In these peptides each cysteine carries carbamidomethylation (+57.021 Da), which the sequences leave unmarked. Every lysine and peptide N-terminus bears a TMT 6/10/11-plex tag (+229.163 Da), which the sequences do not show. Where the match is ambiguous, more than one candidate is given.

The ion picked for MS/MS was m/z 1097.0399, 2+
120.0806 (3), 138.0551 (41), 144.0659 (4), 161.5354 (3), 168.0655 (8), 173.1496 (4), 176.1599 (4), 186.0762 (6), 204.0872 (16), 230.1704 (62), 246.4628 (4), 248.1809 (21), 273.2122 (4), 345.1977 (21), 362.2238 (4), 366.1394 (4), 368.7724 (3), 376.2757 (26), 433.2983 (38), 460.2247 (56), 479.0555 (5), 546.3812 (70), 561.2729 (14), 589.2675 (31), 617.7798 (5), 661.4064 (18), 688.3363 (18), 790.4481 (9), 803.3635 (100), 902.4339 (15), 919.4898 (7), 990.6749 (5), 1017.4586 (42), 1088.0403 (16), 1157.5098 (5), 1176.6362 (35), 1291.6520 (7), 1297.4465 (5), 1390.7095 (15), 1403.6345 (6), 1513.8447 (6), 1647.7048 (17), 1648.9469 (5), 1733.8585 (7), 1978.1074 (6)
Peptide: DDEVDVDGTVEEDLGK 99%
PTMs: only the fixed ones | Molecular formula: C86[13C]8H151N19[15N]2O38 | Theoretical neutral mass: 2192.0738 Da | Explained intensity: 79% | Bond coverage: 13 of 15 | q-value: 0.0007 | Precursor neutral mass: 2192.065 Da | Peptide ends: one end was not made by the enzyme | Residues the ladder does not order: G8-V10
What each peak is: whole tag = 230.1704, b1 = 345.1977, y1 = 376.2757, y2 = 433.2983, b2 = 460.2247, y3 = 546.3812, a3 = 561.2729, b3 = 589.2675, y4 = 661.4064, b4 = 688.3363, y5 = 790.4481, b5 = 803.3635, b6 = 902.4339, y6 = 919.4898, b7 = 1017.4586, p-H2O++ = 1088.0403, b9-H2O = 1157.5098, y9 = 1176.6362, y10 = 1291.6520, y11 = 1390.7095, b11 = 1403.6345, b13 = 1647.7048, y14 = 1733.8585

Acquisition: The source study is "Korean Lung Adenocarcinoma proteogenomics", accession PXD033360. The material is from Homo sapiens. Proteogenomic study of lung adenocarcinoma in never-smokers lacking EGFR and ALK alterations, integrating genome, transcriptome and TMT-based proteome and phosphoproteome of tumors and adjacent normal tissue. Tumors were classified into proliferation, immune, angiogenesis and metabolism subgroups with distinct outcomes. Each run is one high-pH fraction of a TMT 10-plex set mixing several patients' samples. The sample: material: lung tissue; clinical group: never-smoker lung adenocarcinoma without EGFR or ALK alteration; extract: tryptic peptides, high-pH reversed-phase fraction, global proteome; fraction: 17. Digest: trypsin. Data were collected with HCD fragmentation on Q Exactive.